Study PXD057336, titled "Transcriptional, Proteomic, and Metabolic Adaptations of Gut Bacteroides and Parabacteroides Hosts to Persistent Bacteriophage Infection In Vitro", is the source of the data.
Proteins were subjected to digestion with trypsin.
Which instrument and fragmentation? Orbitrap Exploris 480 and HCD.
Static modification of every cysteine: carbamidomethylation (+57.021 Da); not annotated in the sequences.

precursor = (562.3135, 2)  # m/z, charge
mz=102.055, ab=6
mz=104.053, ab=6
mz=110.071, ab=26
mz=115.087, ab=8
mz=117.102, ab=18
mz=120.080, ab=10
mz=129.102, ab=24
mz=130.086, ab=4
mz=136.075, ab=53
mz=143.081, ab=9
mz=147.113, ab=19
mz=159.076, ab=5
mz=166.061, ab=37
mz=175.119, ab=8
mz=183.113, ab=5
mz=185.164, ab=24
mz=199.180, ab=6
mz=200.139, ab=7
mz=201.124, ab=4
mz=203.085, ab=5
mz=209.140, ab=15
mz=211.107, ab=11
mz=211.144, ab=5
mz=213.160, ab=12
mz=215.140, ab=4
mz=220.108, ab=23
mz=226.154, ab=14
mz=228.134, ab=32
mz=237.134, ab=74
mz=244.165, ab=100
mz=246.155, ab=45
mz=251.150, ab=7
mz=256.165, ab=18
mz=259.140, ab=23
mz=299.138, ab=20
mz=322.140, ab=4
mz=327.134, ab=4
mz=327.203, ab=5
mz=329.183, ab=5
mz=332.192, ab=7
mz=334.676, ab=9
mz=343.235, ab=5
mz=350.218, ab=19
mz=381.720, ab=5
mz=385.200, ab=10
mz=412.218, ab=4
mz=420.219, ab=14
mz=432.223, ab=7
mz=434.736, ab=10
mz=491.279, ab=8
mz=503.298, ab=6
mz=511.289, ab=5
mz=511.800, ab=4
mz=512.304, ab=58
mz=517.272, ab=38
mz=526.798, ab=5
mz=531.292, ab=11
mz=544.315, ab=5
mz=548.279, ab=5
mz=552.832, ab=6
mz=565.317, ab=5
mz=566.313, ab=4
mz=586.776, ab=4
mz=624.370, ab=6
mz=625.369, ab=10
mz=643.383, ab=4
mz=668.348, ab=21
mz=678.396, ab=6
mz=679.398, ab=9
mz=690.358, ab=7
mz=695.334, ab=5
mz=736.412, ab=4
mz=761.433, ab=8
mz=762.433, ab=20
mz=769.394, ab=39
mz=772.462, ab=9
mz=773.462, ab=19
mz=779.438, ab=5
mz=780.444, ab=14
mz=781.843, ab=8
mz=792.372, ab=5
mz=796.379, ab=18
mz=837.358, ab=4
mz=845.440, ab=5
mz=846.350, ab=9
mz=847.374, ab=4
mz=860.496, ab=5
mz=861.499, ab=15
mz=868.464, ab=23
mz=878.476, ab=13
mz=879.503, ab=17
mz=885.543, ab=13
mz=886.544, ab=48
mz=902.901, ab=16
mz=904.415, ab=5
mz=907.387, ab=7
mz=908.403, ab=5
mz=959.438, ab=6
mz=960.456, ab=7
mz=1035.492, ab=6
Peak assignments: 175.119 = y1, 246.155 = y2, 432.223 = y4, 531.292 = y5, 668.348 = y6, 334.676 = y6 2+, 769.394 = y7, 385.200 = y7 2+, 868.464 = y8, 434.736 = y8 2+, 491.279 = y9 2+, 526.798 = y10 2+, 143.081 = b2, 256.165 = b3, 878.476 = b9, 115.087 = a2, 110.071 = H immonium
Top candidate: AAIVTHVADAR [almost certain]
Monoisotopic mass: 1122.6146 Da
Precursor error: -1.9 ppm
Matched intensity: 19%
Bond coverage: 9 of 10
Precursor neutral mass: 1122.612 Da
Termini: one end was not made by the enzyme
Residues whose order the peaks leave open: A8-D9